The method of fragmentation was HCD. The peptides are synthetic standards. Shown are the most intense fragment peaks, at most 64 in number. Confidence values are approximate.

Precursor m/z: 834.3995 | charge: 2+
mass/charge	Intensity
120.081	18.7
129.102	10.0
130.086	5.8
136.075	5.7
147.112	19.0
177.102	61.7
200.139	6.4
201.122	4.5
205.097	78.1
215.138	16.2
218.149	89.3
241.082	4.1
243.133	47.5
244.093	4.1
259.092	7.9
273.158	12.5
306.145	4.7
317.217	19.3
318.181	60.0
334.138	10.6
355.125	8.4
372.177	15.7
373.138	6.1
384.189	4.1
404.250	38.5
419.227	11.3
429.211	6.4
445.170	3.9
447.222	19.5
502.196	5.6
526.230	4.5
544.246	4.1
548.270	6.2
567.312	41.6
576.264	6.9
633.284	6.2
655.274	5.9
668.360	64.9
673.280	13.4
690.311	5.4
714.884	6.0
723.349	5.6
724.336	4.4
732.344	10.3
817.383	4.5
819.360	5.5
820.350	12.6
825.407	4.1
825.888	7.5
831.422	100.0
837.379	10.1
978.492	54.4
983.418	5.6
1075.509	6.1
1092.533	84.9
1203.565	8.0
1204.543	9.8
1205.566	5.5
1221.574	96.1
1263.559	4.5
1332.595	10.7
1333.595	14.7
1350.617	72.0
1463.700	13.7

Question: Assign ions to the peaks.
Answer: y1 +K = 147.112 | y2 +A = 218.149 | y3 +V = 317.217 | y4 +S = 404.250 | y5 +Y = 567.312 | y6 +T = 668.360 | y7 +Y = 831.422 | y8 +F = 978.492 | y9 +N = 1092.533 | y10 +E = 1221.574 | y11 +E = 1350.617 | y12 +L = 1463.700 | b2 +GF = 205.097 | b3 +L = 318.181 | b4 +E = 447.222 | b5 +E = 576.264 | b6 +N = 690.311 | b7 +F = 837.379 | y1-H2O = 129.102 | y1-NH3 = 130.086 | y2-H2O = 200.139 | y2-NH3 = 201.122 | y9-NH3 = 1075.509 | y10-H2O = 1203.565 | y10-NH3 = 1204.543 | y11-H2O = 1332.595 | y12-H2O++ = 723.349 | b4-H2O = 429.211 | b6-NH3 = 673.280 | b7-H2O = 819.360 | b7-NH3 = 820.350 | b8-NH3 = 983.418 | a2 = 177.102 | a4 = 419.227 | a5 = 548.270 | precursor-NH3++ = 825.888 | int. LE-CO = 215.138 | int. EE-H2O = 241.082 | int. LE = 243.133 | int. EN = 244.093 | int. EE = 259.092 | int. LEE = 372.177 | int. NFYT = 526.230 | Imm-F = 120.081 | Imm-Y = 136.075 | y11-H2O iso1 = 1333.595

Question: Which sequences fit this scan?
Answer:
1. GFLEENFYTYSVAK - secure

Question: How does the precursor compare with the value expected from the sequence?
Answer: Calculation gives m/z 834.4012, hence an error of -2.1 ppm.

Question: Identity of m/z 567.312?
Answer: m/z 567.312, ion y5, the last 5 residues (YSVAK), charge 1+.

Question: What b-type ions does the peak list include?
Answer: b2, b3, b4, b5, b6 and b7.

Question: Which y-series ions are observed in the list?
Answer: y1, y2, y3, y4, y5, y6, y7, y8, y9, y10, y11 and y12.